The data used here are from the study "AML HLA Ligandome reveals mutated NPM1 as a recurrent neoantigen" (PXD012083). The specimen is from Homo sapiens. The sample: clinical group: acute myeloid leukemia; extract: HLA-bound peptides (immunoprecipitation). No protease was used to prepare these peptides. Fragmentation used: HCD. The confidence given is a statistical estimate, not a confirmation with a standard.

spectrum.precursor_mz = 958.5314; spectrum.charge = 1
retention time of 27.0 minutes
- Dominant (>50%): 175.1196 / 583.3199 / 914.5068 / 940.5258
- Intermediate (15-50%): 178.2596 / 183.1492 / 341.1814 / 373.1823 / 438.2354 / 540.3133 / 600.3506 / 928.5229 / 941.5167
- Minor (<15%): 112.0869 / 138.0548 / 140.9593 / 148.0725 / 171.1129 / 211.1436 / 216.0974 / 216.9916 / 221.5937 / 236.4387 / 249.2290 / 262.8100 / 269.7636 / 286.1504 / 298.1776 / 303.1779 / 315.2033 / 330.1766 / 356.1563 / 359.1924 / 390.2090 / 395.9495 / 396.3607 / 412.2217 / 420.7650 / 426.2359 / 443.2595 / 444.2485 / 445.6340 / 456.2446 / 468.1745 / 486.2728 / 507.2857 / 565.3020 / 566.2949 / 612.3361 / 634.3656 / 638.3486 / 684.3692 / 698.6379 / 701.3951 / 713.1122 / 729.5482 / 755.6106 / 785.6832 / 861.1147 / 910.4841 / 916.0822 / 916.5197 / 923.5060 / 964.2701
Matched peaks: y1 at 175.1196, y2 at 303.1779, y3 at 390.2090, y5 at 600.3506, y6 at 701.3951, b2 at 171.1129, b4 at 359.1924, b5 at 456.2446, y4-NH3 at 486.2728, y5-NH3 at 583.3199, y6-NH3 at 684.3692, b4-H2O at 341.1814, b5-H2O at 438.2354, b7-H2O at 638.3486, p-H2O at 940.5258, internal PI-CO at 183.1492, internal PI at 211.1436, internal SQ at 216.0974, internal PIS at 298.1776, internal PISQ at 426.2359, immonium R-NH3 at 112.0869
Call: VASTPISQR (99%)
Mass error: -0.2 ppm
Intensity explained: 47%
Cleavages seen: 7 of 8
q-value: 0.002
Protein match: Nucleolar and spindle-associated protein 1 (NUSAP1, Q9BXS6)
Neutral mass: 957.524 Da